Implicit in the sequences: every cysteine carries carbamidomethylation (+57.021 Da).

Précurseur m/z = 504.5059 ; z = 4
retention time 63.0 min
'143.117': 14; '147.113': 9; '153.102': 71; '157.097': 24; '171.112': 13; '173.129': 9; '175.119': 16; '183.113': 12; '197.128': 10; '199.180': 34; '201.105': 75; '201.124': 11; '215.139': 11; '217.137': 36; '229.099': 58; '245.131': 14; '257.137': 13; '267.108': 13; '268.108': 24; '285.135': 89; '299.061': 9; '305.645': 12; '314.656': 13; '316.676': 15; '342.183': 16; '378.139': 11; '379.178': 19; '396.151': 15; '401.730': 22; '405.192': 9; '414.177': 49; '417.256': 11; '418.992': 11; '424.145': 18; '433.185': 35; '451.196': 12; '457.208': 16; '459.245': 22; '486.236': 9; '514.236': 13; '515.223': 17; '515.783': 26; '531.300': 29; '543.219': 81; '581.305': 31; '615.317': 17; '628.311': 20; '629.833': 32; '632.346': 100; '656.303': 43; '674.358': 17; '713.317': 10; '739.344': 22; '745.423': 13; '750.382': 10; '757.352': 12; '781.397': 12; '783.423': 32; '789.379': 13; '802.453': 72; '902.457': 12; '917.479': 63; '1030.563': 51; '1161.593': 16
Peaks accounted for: 143.117 [internal GI-CO], 147.113 [y1], 171.112 [internal GI], 197.128 [internal IT-H2O], 201.105 [internal PM-CO], 215.139 [internal IT], 217.137 [internal ML-CO], 229.099 [internal PM], 245.131 [internal ML], 257.137 [a2], 267.108 [internal HE], 285.135 [b2], 316.676 [y5^2], 342.183 [internal PML], 378.139 [internal HEE-H2O], 379.178 [b6^2], 396.151 [internal HEE], 401.730 [y7^2], 414.177 [b3], 417.256 [y3], 457.208 [internal PMLD], 459.245 [y8^2], 514.236 [internal PMLDG], 515.223 [a4], 515.783 [y9^2], 531.300 [y4], 543.219 [b4], 581.305 [y10^2], 615.317 [y5-NH3], 628.311 [a5], 629.833 [y11^2], 632.346 [y5], 656.303 [b5], 739.344 [b6-H2O], 745.423 [y6], 757.352 [b6], 802.453 [y7], 917.479 [y8], 1030.563 [y9], 1161.593 [y10]
Candidates, best first: {"FHEEITPMLDGITNNRK": "99%"}
Modifications: none | Chemical formula: C87H139N25O28S | Calculated mass: 2013.9942 Da | Precursor error: +0.1 ppm | Matched intensity: 74% | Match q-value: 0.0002 | Neutral mass: 2013.994 Da | Order taken from the database: F1-H2, N15-R16

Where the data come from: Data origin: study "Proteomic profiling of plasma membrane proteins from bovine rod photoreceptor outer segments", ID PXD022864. Species in the dataset: Bos taurus and Mus musculus. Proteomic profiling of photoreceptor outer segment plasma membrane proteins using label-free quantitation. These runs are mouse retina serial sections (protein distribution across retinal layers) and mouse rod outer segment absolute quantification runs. Sample conditions: material: retina serial section; section number: 2. Peptides were generated by digestion with trypsin. The fragmentation method was HCD, and the measurements were made on Q Exactive HF.